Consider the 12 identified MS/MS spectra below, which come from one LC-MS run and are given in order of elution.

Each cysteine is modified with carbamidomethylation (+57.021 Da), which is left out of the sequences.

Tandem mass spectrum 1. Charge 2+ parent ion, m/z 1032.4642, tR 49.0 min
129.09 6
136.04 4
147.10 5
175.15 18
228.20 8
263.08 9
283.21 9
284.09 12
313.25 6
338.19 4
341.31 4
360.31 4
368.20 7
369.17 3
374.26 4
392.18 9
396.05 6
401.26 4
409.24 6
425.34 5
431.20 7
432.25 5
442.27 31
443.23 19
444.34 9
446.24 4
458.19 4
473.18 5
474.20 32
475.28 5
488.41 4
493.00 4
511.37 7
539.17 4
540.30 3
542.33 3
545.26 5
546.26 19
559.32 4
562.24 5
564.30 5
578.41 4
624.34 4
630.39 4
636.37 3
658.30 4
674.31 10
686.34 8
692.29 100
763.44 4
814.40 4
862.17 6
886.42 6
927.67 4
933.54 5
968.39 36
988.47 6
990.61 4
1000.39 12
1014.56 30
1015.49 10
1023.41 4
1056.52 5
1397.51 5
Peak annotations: 175.15: y_1+, 474.20: y_4+, 686.34: y_6+, 814.40: y_7+, 927.67: y_8+, 1056.52: y_9+, 763.44: y_13++, 263.08: b_2+, 392.18: b_3+, 539.17: b_4+, 374.26: b_3-H2O+, 475.28: y_4+ iso1
Sequence: M[Oxidation]DEFKPEDELKPDPSDR, probability 90%
Explained intensity: 18%
Order not shown by the fragments: M1-D2, K5-D8, P12-D13, P14-D16

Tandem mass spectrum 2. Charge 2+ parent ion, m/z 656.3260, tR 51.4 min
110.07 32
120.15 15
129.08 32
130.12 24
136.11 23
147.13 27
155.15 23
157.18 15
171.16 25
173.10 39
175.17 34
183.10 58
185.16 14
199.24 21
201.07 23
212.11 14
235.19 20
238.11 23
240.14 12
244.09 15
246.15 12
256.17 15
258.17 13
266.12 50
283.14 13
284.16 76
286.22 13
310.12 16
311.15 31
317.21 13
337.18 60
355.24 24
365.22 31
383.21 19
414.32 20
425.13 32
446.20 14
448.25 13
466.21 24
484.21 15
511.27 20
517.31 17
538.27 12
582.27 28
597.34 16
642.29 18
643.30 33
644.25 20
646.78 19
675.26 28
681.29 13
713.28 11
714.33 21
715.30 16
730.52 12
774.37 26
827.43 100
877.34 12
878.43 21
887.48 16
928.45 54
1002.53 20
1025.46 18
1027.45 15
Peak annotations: 175.17: y_1+, 675.26: y_6+, 774.37: y_7+, 887.48: y_8+, 1002.53: y_9+, 173.10: b_2+, 310.12: b_3+, 425.13: b_4+, 538.27: b_5+, 878.43: b_9+, 157.18: y_1-H2O+, 155.15: b_2-H2O+, 110.07: Imm-H
Sequence: DGHDIVGIAQMR, probability 90%
Explained intensity: 20%
Order not shown by the fragments: D1-G2, G7-A9, Q10-M11

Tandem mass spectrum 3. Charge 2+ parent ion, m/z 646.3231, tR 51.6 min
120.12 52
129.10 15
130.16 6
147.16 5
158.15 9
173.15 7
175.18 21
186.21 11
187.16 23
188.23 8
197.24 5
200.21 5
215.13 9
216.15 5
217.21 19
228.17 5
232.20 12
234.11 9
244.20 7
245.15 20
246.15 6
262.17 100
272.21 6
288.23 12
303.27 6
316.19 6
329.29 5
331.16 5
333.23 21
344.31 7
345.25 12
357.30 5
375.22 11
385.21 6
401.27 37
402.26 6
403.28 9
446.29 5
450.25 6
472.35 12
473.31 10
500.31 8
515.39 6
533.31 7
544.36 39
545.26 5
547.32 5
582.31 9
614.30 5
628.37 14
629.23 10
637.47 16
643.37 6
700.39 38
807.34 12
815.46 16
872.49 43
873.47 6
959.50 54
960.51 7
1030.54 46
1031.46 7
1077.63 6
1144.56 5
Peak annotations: 175.18: y_1+, 232.20: y_2+, 345.25: y_3+, 473.31: y_4+, 544.36: y_5+, 643.37: y_6+, 700.39: y_7+, 815.46: y_8+, 872.49: y_9+, 959.50: y_10+, 1030.54: y_11+, 1144.56: y_12+, 262.17: b_2+, 333.23: b_3+, 158.15: y_1-NH3+, 215.13: y_2-NH3+, 244.20: b_2-H2O+, 245.15: b_2-NH3+, 316.19: b_3-NH3+, 403.28: b_4-NH3+, 234.11: a_2+, 637.47: precursor-H2O++, 545.26: y_5+ iso1, 873.47: y_9+ iso1, 960.51: y_10+ iso1, 1031.46: y_11+ iso1
Sequence: FNASGDGVAQLGR, probability 99%
Explained intensity: 58%
Order not shown by the fragments: none

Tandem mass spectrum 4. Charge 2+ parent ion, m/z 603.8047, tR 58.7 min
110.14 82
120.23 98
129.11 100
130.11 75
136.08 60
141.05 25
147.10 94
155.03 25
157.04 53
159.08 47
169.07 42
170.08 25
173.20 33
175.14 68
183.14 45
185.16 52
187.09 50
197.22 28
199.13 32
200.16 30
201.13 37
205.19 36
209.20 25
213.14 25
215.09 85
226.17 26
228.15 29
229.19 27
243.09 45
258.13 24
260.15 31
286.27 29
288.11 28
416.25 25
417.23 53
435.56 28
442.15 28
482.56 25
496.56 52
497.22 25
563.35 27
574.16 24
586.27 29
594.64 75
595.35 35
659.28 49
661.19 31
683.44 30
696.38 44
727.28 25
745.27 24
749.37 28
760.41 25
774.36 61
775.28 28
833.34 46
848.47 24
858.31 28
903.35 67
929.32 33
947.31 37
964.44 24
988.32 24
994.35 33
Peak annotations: 147.10: y_1+, 260.15: y_2+, 696.38: y_6+, 833.34: y_7+, 417.23: y_7++, 964.44: y_8+, 243.09: b_2+, 745.27: b_6+, 947.31: b_8+, 129.11: y_1-H2O+, 727.28: b_6-H2O+, 858.31: b_7-H2O+, 929.32: b_8-H2O+, 215.09: a_2+, 594.64: precursor-H2O++, 110.14: Imm-H, 120.23: Imm-F
Sequence: ELMHSFMAIK, probability 99%
Explained intensity: 36%
Order not shown by the fragments: E1-L2, S5-F6, M7-A8

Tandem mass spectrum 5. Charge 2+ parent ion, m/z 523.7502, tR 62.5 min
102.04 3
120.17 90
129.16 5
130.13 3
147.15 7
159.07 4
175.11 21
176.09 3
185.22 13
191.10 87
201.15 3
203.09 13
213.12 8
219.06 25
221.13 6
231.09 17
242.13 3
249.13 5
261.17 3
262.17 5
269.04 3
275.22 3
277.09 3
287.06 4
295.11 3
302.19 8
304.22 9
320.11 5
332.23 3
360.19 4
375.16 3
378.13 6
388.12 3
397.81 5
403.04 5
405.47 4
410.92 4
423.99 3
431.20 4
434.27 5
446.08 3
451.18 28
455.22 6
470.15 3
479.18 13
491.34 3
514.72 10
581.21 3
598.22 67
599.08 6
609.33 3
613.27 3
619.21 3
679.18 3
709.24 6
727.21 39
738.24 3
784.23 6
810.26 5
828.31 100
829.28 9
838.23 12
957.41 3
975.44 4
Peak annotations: 175.11: y_1+, 304.22: y_2+, 451.18: y_3+, 598.22: y_4+, 727.21: y_5+, 828.31: y_6+, 975.44: y_7+, 219.06: b_2+, 320.11: b_3+, 287.06: y_2-NH3+, 581.21: y_4-NH3+, 709.24: y_5-H2O+, 810.26: y_6-H2O+, 957.41: y_7-H2O+, 479.18: y_7-H2O++, 201.15: b_2-H2O+, 302.19: b_3-H2O+, 431.20: b_4-H2O+, 191.10: a_2+, 514.72: precursor-H2O++, 120.17: Imm-F, 599.08: y_4+ iso1, 829.28: y_6+ iso1
Sequence: AFTEFFER, probability 99%
Explained intensity: 73%
Order not shown by the fragments: none

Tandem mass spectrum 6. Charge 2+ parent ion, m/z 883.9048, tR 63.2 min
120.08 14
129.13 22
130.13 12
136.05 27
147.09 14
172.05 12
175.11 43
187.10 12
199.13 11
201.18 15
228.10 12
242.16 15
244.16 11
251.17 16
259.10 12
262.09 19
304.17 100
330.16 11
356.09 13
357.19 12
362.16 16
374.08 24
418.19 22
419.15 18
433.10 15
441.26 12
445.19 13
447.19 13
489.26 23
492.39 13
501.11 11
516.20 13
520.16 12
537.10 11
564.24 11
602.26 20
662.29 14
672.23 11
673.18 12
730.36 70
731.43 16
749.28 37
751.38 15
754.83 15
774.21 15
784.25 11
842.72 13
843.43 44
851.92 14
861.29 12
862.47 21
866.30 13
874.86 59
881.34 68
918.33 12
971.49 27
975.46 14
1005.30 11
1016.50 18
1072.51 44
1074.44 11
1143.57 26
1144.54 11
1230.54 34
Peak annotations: 175.11: y_1+, 304.17: y_2+, 751.38: y_6+, 866.30: y_7+, 754.83: y_12++, 259.10: b_2+, 1016.50: b_8+, 501.11: b_4-H2O+, 362.16: a_3+, 874.86: precursor-H2O++, 120.08: Imm-F
Sequence: EEMELIRDQFGDER, probability 99%
Explained intensity: 24%
Order not shown by the fragments: M3-R7, Q9-D12

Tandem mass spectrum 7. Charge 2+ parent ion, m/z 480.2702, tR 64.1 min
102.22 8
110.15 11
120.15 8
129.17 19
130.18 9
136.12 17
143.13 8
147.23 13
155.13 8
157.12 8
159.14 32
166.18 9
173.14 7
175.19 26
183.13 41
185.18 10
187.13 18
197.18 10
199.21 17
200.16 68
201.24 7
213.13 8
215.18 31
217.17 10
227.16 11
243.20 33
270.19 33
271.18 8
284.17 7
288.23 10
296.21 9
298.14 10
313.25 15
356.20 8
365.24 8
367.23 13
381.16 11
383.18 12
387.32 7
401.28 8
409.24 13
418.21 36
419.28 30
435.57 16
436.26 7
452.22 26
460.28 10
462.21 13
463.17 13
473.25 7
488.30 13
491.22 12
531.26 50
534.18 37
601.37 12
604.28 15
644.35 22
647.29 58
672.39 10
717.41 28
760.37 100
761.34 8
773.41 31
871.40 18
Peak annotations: 175.19: y_1+, 288.23: y_2+, 419.28: y_3+, 534.18: y_4+, 647.29: y_5+, 760.37: y_6+, 200.16: b_2+, 313.25: b_3+, 672.39: b_6+, 157.12: y_1-H2O+, 270.19: y_2-H2O+, 401.28: y_3-H2O+, 183.13: b_2-NH3+, 296.21: b_3-NH3+, 409.24: b_4-NH3+, 644.35: a_6+, 761.34: y_6+ iso1
Sequence: AQLIDMIR, probability 99%
Explained intensity: 42%
Order not shown by the fragments: A1-Q2

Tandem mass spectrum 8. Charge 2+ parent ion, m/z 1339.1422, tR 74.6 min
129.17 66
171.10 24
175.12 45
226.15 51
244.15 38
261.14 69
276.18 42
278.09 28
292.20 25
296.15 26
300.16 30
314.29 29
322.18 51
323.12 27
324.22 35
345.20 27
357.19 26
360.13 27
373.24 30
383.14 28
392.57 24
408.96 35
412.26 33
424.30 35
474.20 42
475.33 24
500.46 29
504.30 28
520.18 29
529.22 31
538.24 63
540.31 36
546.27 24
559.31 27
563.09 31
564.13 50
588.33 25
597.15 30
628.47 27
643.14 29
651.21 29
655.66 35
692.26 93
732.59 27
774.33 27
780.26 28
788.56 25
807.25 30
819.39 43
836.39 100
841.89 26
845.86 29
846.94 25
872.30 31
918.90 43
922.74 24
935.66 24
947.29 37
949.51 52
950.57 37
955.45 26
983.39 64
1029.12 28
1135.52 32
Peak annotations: 261.14: y_2+, 424.30: y_3+, 538.24: y_4+, 651.21: y_5+, 836.39: y_7+, 949.51: y_8+, 1135.52: y_9+, 292.20: b_2+, 504.30: b_4+, 692.26: b_6+, 983.39: b_8+, 129.17: y_1-H2O+, 520.18: y_4-H2O+, 955.45: a_8+, 950.57: y_8+ iso1
Sequence: KYPDSTYQPNANYWLGQLNYNK, probability 99%
Explained intensity: 33%
Order not shown by the fragments: K1-Y2, P3-D4, S5-T6, Y7-Q8, P9-Y13, G16-Q17, N21-K22

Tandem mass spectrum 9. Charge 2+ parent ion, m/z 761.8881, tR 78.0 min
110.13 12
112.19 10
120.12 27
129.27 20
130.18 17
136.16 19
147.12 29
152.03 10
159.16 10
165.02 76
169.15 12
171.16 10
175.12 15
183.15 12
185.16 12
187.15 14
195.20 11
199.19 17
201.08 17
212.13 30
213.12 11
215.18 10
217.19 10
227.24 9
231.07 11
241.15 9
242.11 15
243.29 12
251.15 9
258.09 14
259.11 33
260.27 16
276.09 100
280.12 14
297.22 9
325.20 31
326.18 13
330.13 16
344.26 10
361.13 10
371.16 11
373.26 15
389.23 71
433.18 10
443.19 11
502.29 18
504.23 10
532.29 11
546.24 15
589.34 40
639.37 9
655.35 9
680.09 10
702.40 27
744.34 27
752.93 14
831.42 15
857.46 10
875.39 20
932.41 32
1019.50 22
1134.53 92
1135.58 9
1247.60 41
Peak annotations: 147.12: y_1+, 276.09: y_2+, 389.23: y_3+, 504.23: y_4+, 702.40: b_6+, 1019.50: b_9+, 1134.53: b_10+, 1247.60: b_11+, 258.09: y_2-H2O+, 259.11: y_2-NH3+, 932.41: y_8-NH3+, 443.19: b_4-H2O+, 433.18: a_4+, 546.24: a_5+, 752.93: precursor-H2O++, 1135.58: b_10+ iso1
Sequence: [Acetyl]-M[Oxidation]AISIKTSEDIEK, probability 95%
Explained intensity: 41%
Order not shown by the fragments: M1-K6, T7-E9

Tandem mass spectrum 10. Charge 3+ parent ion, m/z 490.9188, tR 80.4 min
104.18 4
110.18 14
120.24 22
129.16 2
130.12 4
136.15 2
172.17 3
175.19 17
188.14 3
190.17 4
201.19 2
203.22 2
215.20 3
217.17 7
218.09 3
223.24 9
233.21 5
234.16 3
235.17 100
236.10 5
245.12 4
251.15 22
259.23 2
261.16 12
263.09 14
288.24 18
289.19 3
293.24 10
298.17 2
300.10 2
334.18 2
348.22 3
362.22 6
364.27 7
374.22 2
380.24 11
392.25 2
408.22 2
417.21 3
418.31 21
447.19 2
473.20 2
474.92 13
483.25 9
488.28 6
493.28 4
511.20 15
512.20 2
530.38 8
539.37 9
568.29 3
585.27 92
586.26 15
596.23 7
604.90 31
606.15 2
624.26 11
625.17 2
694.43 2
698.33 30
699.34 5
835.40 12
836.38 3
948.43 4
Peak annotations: 175.19: y_1+, 288.24: y_2+, 417.21: y_3+, 488.28: y_4+, 585.27: y_5+, 293.24: y_5++, 698.33: y_6+, 835.40: y_7+, 418.31: y_7++, 948.43: y_8+, 474.92: y_8++, 539.37: y_9++, 604.90: y_10++, 263.09: b_2+, 568.29: y_5-NH3+, 530.38: y_9-H2O++, 483.25: b_8-H2O++, 235.17: a_2+, 110.18: Imm-H, 120.24: Imm-F, 586.26: y_5+ iso1, 699.34: y_6+ iso1, 836.38: y_7+ iso1
Sequence: DFMELHLPAELR, probability 99%
Explained intensity: 70%
Order not shown by the fragments: D1-F2

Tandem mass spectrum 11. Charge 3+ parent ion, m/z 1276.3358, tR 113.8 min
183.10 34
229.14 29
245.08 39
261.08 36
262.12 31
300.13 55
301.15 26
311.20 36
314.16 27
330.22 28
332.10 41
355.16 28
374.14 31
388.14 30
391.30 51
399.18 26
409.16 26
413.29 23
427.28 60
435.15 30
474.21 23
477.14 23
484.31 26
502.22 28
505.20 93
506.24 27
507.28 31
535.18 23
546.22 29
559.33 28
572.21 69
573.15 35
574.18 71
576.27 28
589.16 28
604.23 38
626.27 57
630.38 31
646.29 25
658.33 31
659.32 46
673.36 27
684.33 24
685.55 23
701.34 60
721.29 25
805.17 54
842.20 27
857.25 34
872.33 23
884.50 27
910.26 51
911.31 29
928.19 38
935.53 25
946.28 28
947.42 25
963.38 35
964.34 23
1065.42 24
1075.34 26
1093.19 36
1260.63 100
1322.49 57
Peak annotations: 261.08: y_2+, 374.14: y_3+, 572.21: y_5+, 659.32: y_6+, 330.22: y_6++, 935.53: y_8+, 1065.42: y_18++, 1260.63: y_22++, 229.14: b_2+, 300.13: b_3+, 576.27: b_5+, 963.38: b_8+, 435.15: a_4+, 946.28: b_8-NH3+ or b_17-H2O++, 573.15: y_5+ iso1, 964.34: b_8+ iso1
Sequence: VEAYLSNWFPTPPPVNPVPLPYLYHLYSPTLNK, probability 90%
Explained intensity: 27%
Order not shown by the fragments: V1-E2, Y4-L5, S6-W8, F9-T11, P12-V15, N16-H25, L26-Y27, P29-T30, N32-K33

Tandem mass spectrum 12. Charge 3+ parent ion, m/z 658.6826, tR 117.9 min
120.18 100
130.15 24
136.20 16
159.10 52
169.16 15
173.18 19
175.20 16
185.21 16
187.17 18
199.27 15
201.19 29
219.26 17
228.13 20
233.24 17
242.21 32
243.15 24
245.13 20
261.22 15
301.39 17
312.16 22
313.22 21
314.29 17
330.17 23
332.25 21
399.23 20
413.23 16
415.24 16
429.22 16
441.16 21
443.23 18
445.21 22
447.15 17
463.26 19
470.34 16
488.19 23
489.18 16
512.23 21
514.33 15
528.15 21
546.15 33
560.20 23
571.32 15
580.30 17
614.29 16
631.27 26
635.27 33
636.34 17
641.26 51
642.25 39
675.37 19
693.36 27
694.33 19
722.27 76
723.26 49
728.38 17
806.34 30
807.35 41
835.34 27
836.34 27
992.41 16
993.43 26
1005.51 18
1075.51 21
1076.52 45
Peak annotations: 463.26: y_4+, 635.27: y_6+, 722.27: y_7+, 835.34: y_8+, 641.26: y_11++, 201.19: b_2+, 580.30: b_5+, 693.36: b_6+, 806.34: b_7+, 807.35: b_14++, 445.21: y_4-H2O+, 560.20: y_5-H2O+, 675.37: b_6-H2O+, 120.18: Imm-F, 159.10: Imm-W, 636.34: y_6+ iso1
Sequence: SIIHELLWFLSGDTNTK, probability 98%
Explained intensity: 37%
Order not shown by the fragments: S1-I2, I3-E5, W8-F9, G12-D13, N15-K17

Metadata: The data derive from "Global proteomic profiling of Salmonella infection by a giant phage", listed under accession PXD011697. Taxon: Salmonella phage SPN3US. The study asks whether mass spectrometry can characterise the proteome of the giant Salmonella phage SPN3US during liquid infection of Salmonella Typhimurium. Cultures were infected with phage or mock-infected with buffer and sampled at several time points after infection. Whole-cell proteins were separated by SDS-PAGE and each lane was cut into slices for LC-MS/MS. Experimental condition: material: cells; medium: M9CA medium with glucose. Digestion: trypsin. Tandem mass spectra were obtained on Orbitrap Fusion Lumos. Fragments were measured at unit resolution, so match them within 0.5 m/z.